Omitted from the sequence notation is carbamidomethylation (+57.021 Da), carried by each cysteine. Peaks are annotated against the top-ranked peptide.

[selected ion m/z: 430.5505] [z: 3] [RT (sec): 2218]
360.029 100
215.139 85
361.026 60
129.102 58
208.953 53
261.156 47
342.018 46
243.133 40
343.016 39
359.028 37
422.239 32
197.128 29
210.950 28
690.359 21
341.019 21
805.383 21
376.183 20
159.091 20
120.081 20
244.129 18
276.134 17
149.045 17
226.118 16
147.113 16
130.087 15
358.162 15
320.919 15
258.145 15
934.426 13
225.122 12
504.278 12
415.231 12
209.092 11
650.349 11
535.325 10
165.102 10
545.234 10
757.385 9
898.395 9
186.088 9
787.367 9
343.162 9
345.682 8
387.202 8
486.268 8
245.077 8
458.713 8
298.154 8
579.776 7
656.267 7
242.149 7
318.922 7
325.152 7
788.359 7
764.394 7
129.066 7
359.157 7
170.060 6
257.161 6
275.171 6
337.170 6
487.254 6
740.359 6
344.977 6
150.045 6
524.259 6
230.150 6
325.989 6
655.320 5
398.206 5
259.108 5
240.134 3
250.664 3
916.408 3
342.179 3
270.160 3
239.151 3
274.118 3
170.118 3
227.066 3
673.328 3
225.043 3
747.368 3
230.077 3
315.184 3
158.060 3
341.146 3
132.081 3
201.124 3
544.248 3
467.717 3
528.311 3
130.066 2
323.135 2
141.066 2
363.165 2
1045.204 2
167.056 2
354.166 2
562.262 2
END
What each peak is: y1 = 147.113 | y2 = 261.156 | y3 = 376.183 | y4 = 504.278 | y5 = 690.359 | y5 2+ = 345.682 | y6 = 805.383 | y7 = 934.426 | y7 2+ = 467.717 | y8 2+ = 524.259 | b2 = 243.133 | y1-H2O = 129.102 | y1-NH3 = 130.087 | y2-NH3 = 244.129 | y3-NH3 = 359.157 | y4-H2O = 486.268 | y4-NH3 = 487.254 | y5-NH3 = 673.328 | y5-NH3 2+ = 337.170 | y6-H2O = 787.367 | y6-NH3 = 788.359 | y7-H2O = 916.408 | y7-H2O 2+ = 458.713 | y9-H2O 2+ = 579.776 | b2-H2O = 225.122 | a2 = 215.139 | internal LED = 358.162 | internal WKDN = 544.248 | internal DWKD = 545.234 | W immonium = 159.091
Candidate: IELEDWKDNK (near certain, 99%)
Elemental formula: C57H88N14O20; Theoretical neutral mass: 1288.6299 Da; Share of listed intensity explained: 38%; Cleavages seen: 8 of 9; Species: Homo sapiens; Stretches of unproven order: I1-E2

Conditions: Sample species: Homo sapiens. The protease used was trypsin. Frag. method: HCD.